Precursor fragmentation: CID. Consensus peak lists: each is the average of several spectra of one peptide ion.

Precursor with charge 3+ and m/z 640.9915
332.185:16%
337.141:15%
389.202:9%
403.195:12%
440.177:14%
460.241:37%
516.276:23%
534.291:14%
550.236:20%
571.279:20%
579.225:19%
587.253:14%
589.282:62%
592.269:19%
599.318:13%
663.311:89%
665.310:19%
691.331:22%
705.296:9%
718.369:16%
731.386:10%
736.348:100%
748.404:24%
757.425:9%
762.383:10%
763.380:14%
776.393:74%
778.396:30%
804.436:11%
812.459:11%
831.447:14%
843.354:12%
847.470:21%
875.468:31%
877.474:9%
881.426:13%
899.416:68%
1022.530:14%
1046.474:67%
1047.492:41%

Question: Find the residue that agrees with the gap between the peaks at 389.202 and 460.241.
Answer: The observed gap, 71.039, agrees with the residue mass of alanine (A), 71.037.

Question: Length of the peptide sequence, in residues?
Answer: 17 residues long.

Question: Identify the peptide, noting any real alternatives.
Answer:
1. IAM[+15.9949]LAM[+15.9949]LVFYFEAGQGK (99%)

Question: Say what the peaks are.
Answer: 736.348 y7, 663.311 b6, 776.393 b7, 899.416 y8, 1046.474 y9, 589.282 y6, 1047.492 y9+i, 460.241 y5, 875.468 b8, 748.404 a7, 516.276 b5, 847.470 a8, 571.279 y6-H2O, 332.185 y3, 1022.530 b9, 440.177 YFE internal, 599.318 b6-CH4SO, 403.195 AM[+15.9949]LA internal, 389.202 y4

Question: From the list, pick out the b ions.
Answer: b5, b6, b7, b8 and b9.